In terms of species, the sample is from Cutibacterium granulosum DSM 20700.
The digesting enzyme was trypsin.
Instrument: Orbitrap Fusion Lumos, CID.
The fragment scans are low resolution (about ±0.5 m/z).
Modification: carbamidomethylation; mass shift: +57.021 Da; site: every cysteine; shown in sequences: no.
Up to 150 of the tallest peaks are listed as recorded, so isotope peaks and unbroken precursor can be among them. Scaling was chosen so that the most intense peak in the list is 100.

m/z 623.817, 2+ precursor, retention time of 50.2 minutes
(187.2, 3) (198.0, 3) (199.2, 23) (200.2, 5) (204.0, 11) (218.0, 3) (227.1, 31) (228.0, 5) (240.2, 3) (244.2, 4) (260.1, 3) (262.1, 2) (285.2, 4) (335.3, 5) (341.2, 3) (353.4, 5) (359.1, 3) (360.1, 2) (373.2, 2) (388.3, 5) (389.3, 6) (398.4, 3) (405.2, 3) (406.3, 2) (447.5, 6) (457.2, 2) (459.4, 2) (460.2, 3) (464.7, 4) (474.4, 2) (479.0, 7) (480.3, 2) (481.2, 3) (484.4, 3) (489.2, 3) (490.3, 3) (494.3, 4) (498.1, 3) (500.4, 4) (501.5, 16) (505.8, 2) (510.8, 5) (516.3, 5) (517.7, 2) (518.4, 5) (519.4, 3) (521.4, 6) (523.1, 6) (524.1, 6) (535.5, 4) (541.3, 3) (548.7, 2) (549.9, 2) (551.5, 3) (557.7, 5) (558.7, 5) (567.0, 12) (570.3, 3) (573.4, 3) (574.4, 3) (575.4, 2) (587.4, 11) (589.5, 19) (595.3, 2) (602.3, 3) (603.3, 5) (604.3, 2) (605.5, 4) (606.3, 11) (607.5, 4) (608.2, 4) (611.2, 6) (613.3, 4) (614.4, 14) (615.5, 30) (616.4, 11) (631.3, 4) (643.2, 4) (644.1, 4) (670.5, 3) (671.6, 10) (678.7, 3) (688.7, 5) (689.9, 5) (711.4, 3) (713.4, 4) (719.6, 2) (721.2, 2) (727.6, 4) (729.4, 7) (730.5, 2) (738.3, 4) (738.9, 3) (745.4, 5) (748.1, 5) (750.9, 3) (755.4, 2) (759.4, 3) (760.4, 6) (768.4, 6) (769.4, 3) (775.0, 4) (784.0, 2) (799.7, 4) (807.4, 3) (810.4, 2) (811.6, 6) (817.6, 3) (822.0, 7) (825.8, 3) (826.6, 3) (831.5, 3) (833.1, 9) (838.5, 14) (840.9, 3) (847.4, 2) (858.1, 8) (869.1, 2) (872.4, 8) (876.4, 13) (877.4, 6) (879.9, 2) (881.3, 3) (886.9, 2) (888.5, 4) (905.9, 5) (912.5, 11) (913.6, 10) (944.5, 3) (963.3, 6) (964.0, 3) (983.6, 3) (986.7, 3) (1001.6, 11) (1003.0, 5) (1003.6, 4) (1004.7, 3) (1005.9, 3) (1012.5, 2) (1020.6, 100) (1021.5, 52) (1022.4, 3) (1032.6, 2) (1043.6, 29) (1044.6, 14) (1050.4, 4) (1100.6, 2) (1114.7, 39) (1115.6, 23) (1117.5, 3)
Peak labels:
204.0  y2 +AN
335.3  y3 +M
729.4  y7
876.4  y8 +F
1020.6  y10 +GS
227.1  b2 +LI
518.4  b5 +GSF
768.4  b7 +LH
912.5  b9 +GS
1043.6  b10 +M
1114.7  b11 +A
500.4  b5-H2O
199.2  a2
730.5  y7 isotope
769.4  b7 isotope
877.4  y8 isotope
1021.5  y10 isotope
1044.6  b10 isotope
1115.6  b11 isotope
Shortlist:
1. LIGSFLHGSMAN (99%)
Mods: none
Calculated monoisotopic mass: 1245.6176 Da
Bond coverage: 7 of 11
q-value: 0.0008
Order not fixed by the main ion series: G3-S4, L6-H7, G8-S9